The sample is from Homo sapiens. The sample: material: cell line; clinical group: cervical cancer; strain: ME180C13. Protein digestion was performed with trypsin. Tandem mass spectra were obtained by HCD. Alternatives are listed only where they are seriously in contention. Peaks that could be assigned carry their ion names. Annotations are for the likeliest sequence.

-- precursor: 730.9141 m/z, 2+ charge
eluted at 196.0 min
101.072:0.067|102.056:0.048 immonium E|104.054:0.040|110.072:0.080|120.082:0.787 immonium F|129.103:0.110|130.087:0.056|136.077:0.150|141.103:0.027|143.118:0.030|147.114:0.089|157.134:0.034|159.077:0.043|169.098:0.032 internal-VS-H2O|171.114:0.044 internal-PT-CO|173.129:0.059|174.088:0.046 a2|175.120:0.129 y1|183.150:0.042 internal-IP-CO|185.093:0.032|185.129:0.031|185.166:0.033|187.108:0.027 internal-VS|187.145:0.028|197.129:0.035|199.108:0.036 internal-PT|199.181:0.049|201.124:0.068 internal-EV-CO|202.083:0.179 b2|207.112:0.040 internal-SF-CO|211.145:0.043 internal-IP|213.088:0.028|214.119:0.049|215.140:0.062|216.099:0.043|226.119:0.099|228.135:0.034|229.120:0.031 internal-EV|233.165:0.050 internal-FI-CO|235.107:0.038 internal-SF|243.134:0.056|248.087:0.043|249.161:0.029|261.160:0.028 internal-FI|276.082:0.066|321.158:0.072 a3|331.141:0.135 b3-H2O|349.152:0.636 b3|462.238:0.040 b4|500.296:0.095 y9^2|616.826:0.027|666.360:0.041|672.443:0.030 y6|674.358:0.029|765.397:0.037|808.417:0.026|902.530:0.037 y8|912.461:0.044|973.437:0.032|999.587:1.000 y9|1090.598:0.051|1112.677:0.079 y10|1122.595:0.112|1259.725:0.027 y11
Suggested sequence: NSFIPTEVSVLVR (confident, 99%)
Modified residues: none
Formula: C66H109N17O20
Theoretical neutral mass: 1459.8035 Da
Matched intensity: 67%
Backbone bonds with an ion: 6 of 12
Source protein: FAST kinase domain-containing protein 1, mitochondrial (FASTKD1, Q53R41)
Organism: Homo sapiens
Order not fixed by the main ion series: N1-S2, T6-E7, V8-V12